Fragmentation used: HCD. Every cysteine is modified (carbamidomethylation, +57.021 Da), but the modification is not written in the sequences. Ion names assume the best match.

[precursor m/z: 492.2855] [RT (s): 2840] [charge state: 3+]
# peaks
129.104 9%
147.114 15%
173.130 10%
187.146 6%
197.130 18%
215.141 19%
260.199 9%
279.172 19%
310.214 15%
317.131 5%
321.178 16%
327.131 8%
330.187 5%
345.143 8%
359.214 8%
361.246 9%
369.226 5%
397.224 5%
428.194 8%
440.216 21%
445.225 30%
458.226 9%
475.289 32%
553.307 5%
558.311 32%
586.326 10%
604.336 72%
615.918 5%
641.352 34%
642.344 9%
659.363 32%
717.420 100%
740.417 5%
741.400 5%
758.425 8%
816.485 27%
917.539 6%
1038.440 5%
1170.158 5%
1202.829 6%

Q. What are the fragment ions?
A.
* 147.114 = y1
* 260.199 = y2
* 361.246 = y3
* 475.289 = y4
* 604.336 = y5
* 717.420 = y6
* 359.214 = y6++
* 816.485 = y7
* 917.539 = y8
* 445.225 = b4
* 558.311 = b5
* 659.363 = b6
* 330.187 = b6++
* 758.425 = b7
* 129.104 = y1-H2O
* 586.326 = y5-H2O
* 428.194 = b4-NH3
* 641.352 = b6-H2O
* 642.344 = b6-NH3
* 321.178 = b6-H2O++
* 740.417 = b7-H2O
* 741.400 = b7-NH3
* 187.146 = int(IT-CO)
* 197.130 = int(IT-H2O)
* 215.141 = int(IT)
* 317.131 = int(NAM)
* 327.131 = int(ENT-H2O)
* 345.143 = int(ENT)
* 458.226 = int(LENT)

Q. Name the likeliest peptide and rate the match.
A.
1. KNAMITVLENTIK: 0.99